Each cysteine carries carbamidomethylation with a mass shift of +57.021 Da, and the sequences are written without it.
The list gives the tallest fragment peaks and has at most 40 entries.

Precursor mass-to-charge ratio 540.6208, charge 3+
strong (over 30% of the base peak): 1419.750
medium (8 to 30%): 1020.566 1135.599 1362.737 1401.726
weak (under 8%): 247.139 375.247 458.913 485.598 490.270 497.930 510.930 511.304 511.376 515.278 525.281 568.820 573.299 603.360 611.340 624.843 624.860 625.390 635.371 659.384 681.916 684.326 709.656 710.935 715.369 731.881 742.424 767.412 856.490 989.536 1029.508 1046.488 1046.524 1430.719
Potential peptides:
#1 SLGNIDFNRIDLSR (probable, 90%)
PTMs: none; Bonds covered: 8 of 13; Order not fixed by the main ion series: S1-L2, F7-R9, L12-R14
What each peak is: 375.25: y(3); 490.27: y(4); 603.36: y(5); 624.84: y(10) 2+; 742.42: y(6)-NH3; 856.49: y(7)-NH3; 1020.57: y(8); 1135.60: y(9); 1362.74: y(11); 1401.73: y(12)-H2O; 1419.75: y(12)

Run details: Origin (species): Arabidopsis thaliana. Seedling proteins extracted in sucrose/Tris buffer, anti-GFP magnetic bead immunoprecipitation, DTT reduction, iodoacetamide alkylation, trypsin digestion; Easy-nLC 1200 coupled to timsTOF Pro LC-MS/MS. Recorded for this sample: material: seedlings; time: 10 days; extract: anti-GFP immunoprecipitation. Proteins were proteolysed with trypsin. Instrument: timsTOF Pro (fragmentation by CID).